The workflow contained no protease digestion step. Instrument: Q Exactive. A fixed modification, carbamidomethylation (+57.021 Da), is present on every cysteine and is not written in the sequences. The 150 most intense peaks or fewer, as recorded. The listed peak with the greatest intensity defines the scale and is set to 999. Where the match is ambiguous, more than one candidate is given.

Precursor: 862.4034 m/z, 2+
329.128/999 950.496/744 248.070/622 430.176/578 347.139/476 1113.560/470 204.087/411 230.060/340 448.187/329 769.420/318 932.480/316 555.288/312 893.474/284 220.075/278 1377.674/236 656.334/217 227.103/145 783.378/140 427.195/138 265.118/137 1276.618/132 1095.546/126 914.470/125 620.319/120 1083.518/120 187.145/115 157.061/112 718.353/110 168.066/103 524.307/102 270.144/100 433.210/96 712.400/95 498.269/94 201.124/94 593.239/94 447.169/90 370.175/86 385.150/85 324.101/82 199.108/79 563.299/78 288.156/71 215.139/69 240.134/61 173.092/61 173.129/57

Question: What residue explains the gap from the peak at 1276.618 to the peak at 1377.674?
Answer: The spacing comes out at 101.056. That corresponds to threonine (T), residue mass 101.048.

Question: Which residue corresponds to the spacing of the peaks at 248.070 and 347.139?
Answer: The separation is 99.069, consistent with valine (V) at residue mass 99.068.

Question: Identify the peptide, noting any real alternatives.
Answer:
  CSVTYYGPSGQKTIY	99%

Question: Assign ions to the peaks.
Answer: 173.129 (internal VT-CO), 187.145 (internal TI-CO), 201.124 (internal VT), 215.139 (internal TI), 220.075 (a2), 230.060 (b2-H2O), 248.070 (b2), 265.118 (internal TY), 270.144 (internal SVT-H2O), 288.156 (internal SVT), 329.128 (b3-H2O), 347.139 (b3), 370.175 (internal PSGQ), 430.176 (b4-H2O), 448.187 (b4), 498.269 (internal PSGQK), 524.307 (y4), 593.239 (b5-H2O), 893.474 (y8), 932.480 (y9-H2O), 950.496 (y9), 1095.546 (y10-H2O), 1113.560 (y10), 1276.618 (y11), 1377.674 (y12)

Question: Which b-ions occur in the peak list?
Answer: b2, b3 and b4.

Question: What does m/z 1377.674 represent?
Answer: m/z 1377.674 is identified as y12, representing the last 12 residues (TYYGPSGQKTIY), charge 1+.

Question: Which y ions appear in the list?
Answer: y4, y8, y9, y10, y11 and y12.

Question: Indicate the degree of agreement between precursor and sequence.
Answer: A theoretical m/z of 862.4034 puts the error at 0.0 ppm.